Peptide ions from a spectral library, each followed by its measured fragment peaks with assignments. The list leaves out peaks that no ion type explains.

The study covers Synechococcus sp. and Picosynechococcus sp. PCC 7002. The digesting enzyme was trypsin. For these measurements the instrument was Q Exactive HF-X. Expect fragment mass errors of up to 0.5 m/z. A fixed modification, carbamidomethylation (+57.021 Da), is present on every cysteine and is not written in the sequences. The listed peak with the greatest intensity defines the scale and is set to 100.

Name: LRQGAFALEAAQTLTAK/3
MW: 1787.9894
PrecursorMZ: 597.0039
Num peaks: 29
218.31 4 y2
270.30 1 b2
319.31 38 y3
373.06 3 b7^2+
393.27 3 y8-H2O^2+
402.42 3 y8^2+
429.19 13 b8^2+
432.35 16 y4
485.01 7 b9-H2O^2+
493.72 25 b9^2+
529.16 40 b10^2+
533.28 13 y5
564.68 37 b11^2+
628.79 21 b12^2+
643.45 9 y6-H2O
661.47 19 y6
662.55 7 y6 iso1
670.64 9 b13-H2O^2+
679.31 29 b13^2+
714.48 10 y7-H2O
732.43 16 y7
735.79 100 b14^2+
786.42 22 b15^2+ or y8-NH3
803.59 14 y8
813.23 13 b16-H2O^2+
857.59 4 b8
858.59 2 b8 iso1
932.49 7 y9
933.43 3 y9 iso1
Confidence: very high, 99%

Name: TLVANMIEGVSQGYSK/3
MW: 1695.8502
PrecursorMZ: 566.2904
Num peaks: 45
187.20 14 a2
215.08 11 b2
234.19 15 y2
314.32 5 b3
335.37 11 y6^2+
372.49 16 b7^2+
384.78 4 y7^2+
397.30 9 y3
413.30 16 y8^2+
436.19 6 y4-H2O
437.01 13 b8^2+
454.39 31 y4
465.45 14 b9^2+
477.70 12 y9^2+
515.04 47 b10^2+
549.50 10 b11-H2O^2+
558.44 11 b11^2+
582.37 24 y5
613.34 8 b6-NH3 or b12-H2O^2+
630.32 21 b6
650.78 23 b13^2+
669.45 69 y6
670.40 14 y6 iso1
692.47 14 y13^2+
732.23 30 b14^2+
742.19 100 y14^2+
743.50 9 b7
768.35 7 y7
776.22 11 b15^2+
825.49 19 y8
826.41 6 y8 iso1
854.46 3 b8-H2O
872.33 10 b8
873.46 2 b8 iso1
929.39 28 b9
930.40 8 b9 iso1
936.44 3 y9-H2O
954.42 18 y9
955.42 7 y9 iso1
1010.64 2 b10-H2O
1011.63 2 b10-NH3
1028.42 14 b10
1029.44 7 b10 iso1
1300.61 2 b13
1301.57 1 b13 iso1
Confidence: very high, 99%

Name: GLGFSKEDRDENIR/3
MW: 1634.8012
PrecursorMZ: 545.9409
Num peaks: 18
347.22 3 a4
401.87 15 y6^2+
402.47 9 y3
421.47 2 y10^3+
459.33 34 y7^2+
470.49 11 y11^3+
489.44 96 y12^3+
523.94 11 y8^2+
527.05 11 y13^3+
587.99 12 y9^2+
622.62 5 y10-H2O^2+
631.36 47 y10^2+
646.43 6 y5
704.86 16 y11^2+
719.34 8 b7
724.73 10 y12-H2O^2+ or y12-NH3^2+
731.39 3 b13^2+
733.37 100 y12^2+
Confidence: very high, 99%

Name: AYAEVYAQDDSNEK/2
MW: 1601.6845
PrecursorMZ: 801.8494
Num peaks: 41
306.31 3 b3
390.14 6 y3
417.24 3 b4-H2O
435.15 9 b4
477.23 9 y4
506.32 8 a5
516.15 6 b5-H2O
534.28 19 b5
592.30 9 y5
669.29 4 a6
684.93 14 y12^2+
697.38 34 b6
698.36 11 b6 iso1
707.29 37 y6
708.32 11 y6 iso1
768.49 20 b7
769.44 10 b7 iso1
792.73 21 prec-H2O^2+
835.36 41 y7
836.44 13 y7 iso1
889.38 3 y8-NH3
896.38 14 b8
897.41 6 b8 iso1
906.34 65 y8
907.44 22 y8 iso1
1011.33 5 b9
1051.57 3 y9-H2O
1052.47 8 y9-NH3
1053.35 3 y9-NH3 iso1
1069.47 100 y9
1070.44 48 y9 iso1
1126.55 4 b10
1168.55 20 y10
1169.51 11 y10 iso1
1213.42 7 b11
1297.56 8 y11
1298.61 4 y11 iso1
1368.55 4 y12
1369.65 3 y12 iso1
1456.70 8 b13
1457.65 4 b13 iso1
Confidence: very high, 99%

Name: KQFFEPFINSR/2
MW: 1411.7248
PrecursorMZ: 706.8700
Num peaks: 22
239.32 5 b2-H2O
240.27 5 b2-NH3
257.29 4 b2
386.37 5 b3-H2O
404.37 5 b3
489.45 5 y4
533.38 9 b4-H2O
551.38 7 b4
633.95 45 y10-H2O^2+
698.21 100 prec-H2O^2+
733.46 92 y6
734.51 26 y6 iso1
862.48 28 y7
863.58 9 y7 iso1
1009.47 40 y8
1010.50 23 y8 iso1
1156.64 53 y9
1157.60 35 y9 iso1
1267.61 9 y10-NH3
1268.62 5 y10-NH3 iso1
1284.66 23 y10
1285.65 14 y10 iso1
Confidence: very high, 99%